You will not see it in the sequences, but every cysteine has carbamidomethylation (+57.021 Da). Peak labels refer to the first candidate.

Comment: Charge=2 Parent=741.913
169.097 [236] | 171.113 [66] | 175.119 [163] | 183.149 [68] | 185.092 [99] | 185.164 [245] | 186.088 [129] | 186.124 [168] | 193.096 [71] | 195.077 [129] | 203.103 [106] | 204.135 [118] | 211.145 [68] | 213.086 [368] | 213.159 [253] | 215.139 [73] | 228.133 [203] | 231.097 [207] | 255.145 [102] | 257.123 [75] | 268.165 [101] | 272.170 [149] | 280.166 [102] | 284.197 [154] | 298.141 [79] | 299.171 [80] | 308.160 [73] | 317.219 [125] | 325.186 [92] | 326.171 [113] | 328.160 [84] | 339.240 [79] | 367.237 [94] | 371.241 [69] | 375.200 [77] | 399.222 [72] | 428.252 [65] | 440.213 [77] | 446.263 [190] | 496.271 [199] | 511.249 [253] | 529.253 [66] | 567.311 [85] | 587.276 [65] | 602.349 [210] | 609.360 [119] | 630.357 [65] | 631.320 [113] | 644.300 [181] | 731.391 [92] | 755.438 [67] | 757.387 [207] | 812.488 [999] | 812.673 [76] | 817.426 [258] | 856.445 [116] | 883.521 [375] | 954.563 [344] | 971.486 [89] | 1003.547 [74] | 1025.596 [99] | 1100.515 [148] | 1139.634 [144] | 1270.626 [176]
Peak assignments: {"y2": 204.135, "y3": 317.219, "y4": 446.263, "y6": 602.349, "y8": 812.488, "y9": 883.521, "y10": 954.563, "y11": 1025.596, "y12": 1139.634, "b2": 231.097, "b5": 529.253, "y2-18": 186.124, "y4-18": 428.252, "b2-18": 213.086, "b3-18": 326.171, "b4-18": 440.213, "b5-18": 511.249, "a2": 203.103, "internal AP": 169.097, "internal LG": 171.113, "internal PL-28": 183.149, "internal NA": 186.088, "internal PL": 211.145, "internal TL": 215.139, "internal LN": 228.133, "internal NAA": 257.123, "internal PLG": 268.165, "internal LNA": 299.171, "internal NAAA": 328.160, "internal LGVE": 399.222, "internal PLGVE": 496.271, "internal PLGVEL": 609.360}
Likeliest peptide: ETLNAAAPLGVELGK
Est. probability: 0.99
Mods: none
Formula: C65H111N17O22
Protein match: Uncharacterized protein (Rmet_4899, Q1LDL5)
Residues: 20-34
Protein's organism: Cupriavidus metallidurans
Specificity: one end was not made by the enzyme

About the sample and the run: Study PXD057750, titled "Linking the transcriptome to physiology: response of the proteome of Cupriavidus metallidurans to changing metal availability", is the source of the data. Species sampled: Cupriavidus metallidurans CH34. Sample conditions: medium: Tris-buffered mineral salt medium with sodium gluconate. The digesting enzyme was trypsin. Instrument: Orbitrap Exploris 480, HCD.